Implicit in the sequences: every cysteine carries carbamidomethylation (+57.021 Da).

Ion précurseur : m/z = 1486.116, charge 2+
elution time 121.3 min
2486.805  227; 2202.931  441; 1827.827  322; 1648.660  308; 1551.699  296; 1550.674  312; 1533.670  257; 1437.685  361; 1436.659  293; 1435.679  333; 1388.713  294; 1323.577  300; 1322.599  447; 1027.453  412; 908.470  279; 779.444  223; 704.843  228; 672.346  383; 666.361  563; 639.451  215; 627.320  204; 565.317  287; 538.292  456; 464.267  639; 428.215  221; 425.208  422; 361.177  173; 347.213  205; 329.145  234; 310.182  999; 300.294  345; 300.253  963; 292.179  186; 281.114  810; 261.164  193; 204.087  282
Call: LMAEQVMEDEFDLDS(ph)DDELQIDER(+6) (probable, 90%)
Mods: phosphorylation on S15 and a heavy SILAC label on R24
Formula: C113[13C]6H186N29O53PS2
Intensity explained: 44%
Backbone bonds with an ion: 10 of 23
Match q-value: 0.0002
Protein match: Histone lysine demethylase PHF8 (PHF8, Q9UPP1)
Taxon: Homo sapiens
Precursor neutral mass: 2970.217 Da
Stretches of unproven order: L1-V6, M7-F11, D14-D17, E23-R24
Identified fragments:
mz,ion
310.182,y2+
666.361,y5+
538.292,y4+
1322.599,y11-H3PO4+
425.208,y3+
672.346,b6+
1435.679,y12-H3PO4+
1550.674,y13-H3PO4+
1648.660,y13+
1323.577,b11+
1551.699,b13+
908.470,y7+
1533.670,y12+
779.444,y6+
292.179,y2-H2O+

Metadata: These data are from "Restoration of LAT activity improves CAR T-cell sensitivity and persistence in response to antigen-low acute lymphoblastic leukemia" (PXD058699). The specimen is from Homo sapiens. Recorded for this sample: strain: Jurkat (CD22BBz CAR clone) co-incubated with NALM6; material: cells; time: 15 min co-incubation; extract: phosphopeptides (TiO2 and Fe-NTA enrichment); fraction: high pH fraction 5. Protease for the digest: trypsin. The instrument was Q Exactive HF-X, and the fragmentation method was HCD.